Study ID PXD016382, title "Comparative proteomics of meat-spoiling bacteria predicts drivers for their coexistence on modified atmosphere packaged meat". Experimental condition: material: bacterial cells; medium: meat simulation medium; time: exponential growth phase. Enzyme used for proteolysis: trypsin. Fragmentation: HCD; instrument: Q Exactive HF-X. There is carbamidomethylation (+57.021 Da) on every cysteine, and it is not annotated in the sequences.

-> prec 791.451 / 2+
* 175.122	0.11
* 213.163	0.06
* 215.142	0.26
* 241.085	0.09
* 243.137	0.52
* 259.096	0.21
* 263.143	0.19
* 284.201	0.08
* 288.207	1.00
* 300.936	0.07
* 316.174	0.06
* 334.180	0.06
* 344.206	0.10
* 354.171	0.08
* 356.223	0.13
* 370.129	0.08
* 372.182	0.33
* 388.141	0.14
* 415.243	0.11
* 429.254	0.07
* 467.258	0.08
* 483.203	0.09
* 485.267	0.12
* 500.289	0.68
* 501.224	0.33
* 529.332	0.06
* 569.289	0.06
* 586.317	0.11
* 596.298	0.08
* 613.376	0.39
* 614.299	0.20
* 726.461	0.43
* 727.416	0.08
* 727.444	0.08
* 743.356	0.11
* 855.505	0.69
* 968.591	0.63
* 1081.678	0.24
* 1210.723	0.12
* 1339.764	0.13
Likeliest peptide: IEEELLELLPDIR
Conf.: 99%
PTMs: none; Chemical formula: C71H120N16O24; Explained intensity: 80%; Bond coverage: 10 of 12; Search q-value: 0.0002; Taxon: Brochothrix thermosphacta; Precursor neutral mass: 1580.887 Da; Order not shown by the fragments: I1-E2, P10-D11
Peak labels:
* 175.122	0.11 y(1)
* 213.163	0.06 n/a
* 215.142	0.26 a(2)
* 241.085	0.09 internal EE-H2O
* 243.137	0.52 b(2)
* 259.096	0.21 internal EE
* 263.143	0.19 n/a
* 284.201	0.08 n/a
* 288.207	1.00 y(2)
* 300.936	0.07 n/a
* 316.174	0.06 n/a
* 334.180	0.06 n/a
* 344.206	0.10 n/a
* 354.171	0.08 b(3)-H2O
* 356.223	0.13 internal ELL
* 370.129	0.08 internal EEE-H2O
* 372.182	0.33 b(3)
* 388.141	0.14 internal EEE
* 415.243	0.11 n/a
* 429.254	0.07 n/a
* 467.258	0.08 n/a
* 483.203	0.09 n/a
* 485.267	0.12 internal EELL
* 500.289	0.68 y(4)
* 501.224	0.33 b(4)
* 529.332	0.06 n/a
* 569.289	0.06 n/a
* 586.317	0.11 n/a
* 596.298	0.08 b(5)-H2O
* 613.376	0.39 y(5)
* 614.299	0.20 n/a
* 726.461	0.43 y(6)
* 727.416	0.08 n/a
* 727.444	0.08 n/a
* 743.356	0.11 n/a
* 855.505	0.69 y(7)
* 968.591	0.63 y(8)
* 1081.678	0.24 y(9)
* 1210.723	0.12 y(10)
* 1339.764	0.13 y(11)